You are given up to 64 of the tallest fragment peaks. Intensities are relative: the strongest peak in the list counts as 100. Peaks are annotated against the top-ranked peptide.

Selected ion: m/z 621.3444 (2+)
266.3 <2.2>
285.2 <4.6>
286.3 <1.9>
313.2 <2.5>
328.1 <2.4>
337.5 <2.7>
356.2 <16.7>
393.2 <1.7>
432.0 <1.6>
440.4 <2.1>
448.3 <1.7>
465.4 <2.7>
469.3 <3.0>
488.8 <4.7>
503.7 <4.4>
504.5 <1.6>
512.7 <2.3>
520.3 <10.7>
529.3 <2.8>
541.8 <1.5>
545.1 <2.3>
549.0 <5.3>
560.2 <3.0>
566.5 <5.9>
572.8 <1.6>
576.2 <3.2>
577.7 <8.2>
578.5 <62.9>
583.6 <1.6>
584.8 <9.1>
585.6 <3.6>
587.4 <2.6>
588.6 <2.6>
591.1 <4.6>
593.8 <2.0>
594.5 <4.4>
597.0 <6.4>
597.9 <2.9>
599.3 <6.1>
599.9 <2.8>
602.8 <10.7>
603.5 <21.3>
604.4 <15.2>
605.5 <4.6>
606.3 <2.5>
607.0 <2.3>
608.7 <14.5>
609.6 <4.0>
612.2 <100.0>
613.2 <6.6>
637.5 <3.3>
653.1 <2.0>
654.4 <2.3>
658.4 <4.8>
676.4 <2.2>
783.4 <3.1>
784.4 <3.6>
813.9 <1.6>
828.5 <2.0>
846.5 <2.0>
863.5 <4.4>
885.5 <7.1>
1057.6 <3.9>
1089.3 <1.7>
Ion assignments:
ion	m/z
y5	566.5
y6	637.5
y7	784.4
y8	885.5
y10	1057.6
b7	676.4
b9	846.5
y10-H2O++	520.3
b5-H2O	440.4
b6-H2O	587.4
b7-H2O	658.4
b9-H2O	828.5
parent-H2O++	612.2
Leading candidate: LATATFAGIENK[Label:13C(6)], confident
Modified residues: a heavy SILAC label on K12; Precursor mass error: -1.3 ppm; Explained intensity: 34%; Cleavages seen: 6 of 11; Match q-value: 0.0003; Source protein: Electrogenic aspartate/glutamate antiporter SLC25A12, mitochondrial (Slc25a12, Q8BH59); Residues: 641-652; Neutral mass: 1240.674 Da

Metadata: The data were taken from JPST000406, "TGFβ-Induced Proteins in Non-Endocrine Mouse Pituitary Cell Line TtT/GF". Sample: Mus musculus. Enzyme used for proteolysis: trypsin. Instrument used: LTQ Orbitrap. MS2 resolution: low (0.5 m/z tolerance).